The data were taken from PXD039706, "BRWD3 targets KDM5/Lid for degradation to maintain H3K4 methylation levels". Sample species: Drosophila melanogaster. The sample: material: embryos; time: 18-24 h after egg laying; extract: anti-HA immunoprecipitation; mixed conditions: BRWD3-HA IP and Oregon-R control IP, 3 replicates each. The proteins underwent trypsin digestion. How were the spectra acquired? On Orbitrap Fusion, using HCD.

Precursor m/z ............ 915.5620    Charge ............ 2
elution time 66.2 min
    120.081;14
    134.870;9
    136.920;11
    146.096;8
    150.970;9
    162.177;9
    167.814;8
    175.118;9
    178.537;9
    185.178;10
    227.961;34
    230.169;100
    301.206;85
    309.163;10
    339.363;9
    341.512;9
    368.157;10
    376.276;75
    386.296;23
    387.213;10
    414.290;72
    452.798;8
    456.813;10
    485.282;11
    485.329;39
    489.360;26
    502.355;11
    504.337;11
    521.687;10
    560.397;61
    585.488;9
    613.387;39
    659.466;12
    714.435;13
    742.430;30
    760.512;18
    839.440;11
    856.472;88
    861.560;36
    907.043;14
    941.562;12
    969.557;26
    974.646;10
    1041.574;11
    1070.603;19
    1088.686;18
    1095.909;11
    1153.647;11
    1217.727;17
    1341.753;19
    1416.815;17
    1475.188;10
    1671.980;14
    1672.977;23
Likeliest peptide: [+229.1629]-AIAQENITTVALK[+229.1629] (99%)
Chemical formula: C76[13C]8H146N18[15N]2O24
Explained intensity: 74%
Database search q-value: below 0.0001
From protein: Proteasome subunit alpha type-6 (Prosalpha1, Q9XZJ4)
Location: 31-43
Neutral mass: 1829.109 Da
Order not fixed by the main ion series: none
Matched peaks:
    120.081;14 [unassigned]
    134.870;9 [unassigned]
    136.920;11 [unassigned]
    146.096;8 [unassigned]
    150.970;9 [unassigned]
    162.177;9 [unassigned]
    167.814;8 [unassigned]
    175.118;9 [unassigned]
    178.537;9 [unassigned]
    185.178;10 [unassigned]
    227.961;34 [unassigned]
    230.169;100 [tag ion]
    301.206;85 [b1]
    309.163;10 [unassigned]
    339.363;9 [unassigned]
    341.512;9 [unassigned]
    368.157;10 [unassigned]
    376.276;75 [y1]
    386.296;23 [a2]
    387.213;10 [unassigned]
    414.290;72 [b2]
    452.798;8 [unassigned]
    456.813;10 [unassigned]
    485.282;11 [unassigned]
    485.329;39 [b3]
    489.360;26 [y2]
    502.355;11 [unassigned]
    504.337;11 [unassigned]
    521.687;10 [unassigned]
    560.397;61 [y3]
    585.488;9 [unassigned]
    613.387;39 [b4]
    659.466;12 [y4]
    714.435;13 [a5]
    742.430;30 [b5]
    760.512;18 [y5]
    839.440;11 [b6-NH3]
    856.472;88 [b6]
    861.560;36 [y6]
    907.043;14 [parent-NH3 2+]
    941.562;12 [a7]
    969.557;26 [b7]
    974.646;10 [y7]
    1041.574;11 [unassigned]
    1070.603;19 [b8]
    1088.686;18 [y8]
    1095.909;11 [unassigned]
    1153.647;11 [b9-H2O]
    1217.727;17 [y9]
    1341.753;19 [b11]
    1416.815;17 [y11]
    1475.188;10 [unassigned]
    1671.980;14 [unassigned]
    1672.977;23 [unassigned]